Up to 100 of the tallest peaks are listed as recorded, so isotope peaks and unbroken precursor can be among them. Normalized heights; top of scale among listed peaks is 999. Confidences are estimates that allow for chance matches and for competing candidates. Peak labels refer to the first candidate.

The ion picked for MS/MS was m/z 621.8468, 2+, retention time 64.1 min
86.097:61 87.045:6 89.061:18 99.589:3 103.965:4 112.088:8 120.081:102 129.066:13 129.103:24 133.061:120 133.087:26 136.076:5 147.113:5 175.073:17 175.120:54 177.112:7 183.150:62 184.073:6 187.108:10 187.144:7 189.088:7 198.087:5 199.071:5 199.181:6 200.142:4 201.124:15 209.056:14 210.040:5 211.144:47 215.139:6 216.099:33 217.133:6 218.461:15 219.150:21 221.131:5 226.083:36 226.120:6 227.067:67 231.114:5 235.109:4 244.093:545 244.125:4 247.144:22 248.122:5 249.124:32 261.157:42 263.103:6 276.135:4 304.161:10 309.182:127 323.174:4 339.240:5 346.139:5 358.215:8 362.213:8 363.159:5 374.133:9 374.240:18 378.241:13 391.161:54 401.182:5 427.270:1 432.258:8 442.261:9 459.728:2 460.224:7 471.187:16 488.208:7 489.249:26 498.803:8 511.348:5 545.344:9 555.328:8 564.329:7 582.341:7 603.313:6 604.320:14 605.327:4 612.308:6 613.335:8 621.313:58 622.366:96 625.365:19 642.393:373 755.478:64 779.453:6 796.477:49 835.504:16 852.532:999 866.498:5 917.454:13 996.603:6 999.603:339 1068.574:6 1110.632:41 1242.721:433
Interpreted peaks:
mz,ion
175.120,y1 +R
304.161,y2 +E
432.258,y3 +K
545.344,y4 +L
642.393,y5 +P
755.478,y6 +L
378.241,y6^2+
852.532,y7 +P
999.603,y8 +F
564.329,y9^2+ +Q
244.093,b2 +DQ
391.161,b3 +F
488.208,b4 +P
1068.574,b9
625.365,y5-NH3
835.504,y7-NH3
1110.632,y9-NH3
555.328,y9-H2O^2+
226.083,b2-H2O
227.067,b2-NH3
374.133,b3-NH3
471.187,b4-NH3
216.099,a2
613.335,prec-NH3^2+
183.150,PL-CO internal
211.144,PL internal
276.135,QF internal
339.240,PLK internal
358.215,FPL internal
86.097,Imm-L/I
112.088,Imm-R-NH3
120.081,Imm-F
What it could be:
1) DQFPLPLKER	0.99
Modifications: none | Formula: C57H91N15O16 | Calculated monoisotopic mass: 1241.6768 Da | Share of listed intensity explained: 68% | Bond coverage: 9 of 9 | Source protein: Transportin-1 (TNPO1, Q92973) | Measured neutral mass: 1241.679 Da

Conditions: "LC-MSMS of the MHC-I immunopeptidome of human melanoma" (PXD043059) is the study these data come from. The sample under study is from Homo sapiens. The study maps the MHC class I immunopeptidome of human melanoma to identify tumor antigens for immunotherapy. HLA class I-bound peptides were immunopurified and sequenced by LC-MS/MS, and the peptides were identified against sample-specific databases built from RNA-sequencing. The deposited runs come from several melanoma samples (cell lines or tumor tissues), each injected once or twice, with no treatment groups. Enzyme field: none; sample not digested. The instrument in this experiment was orbitrap.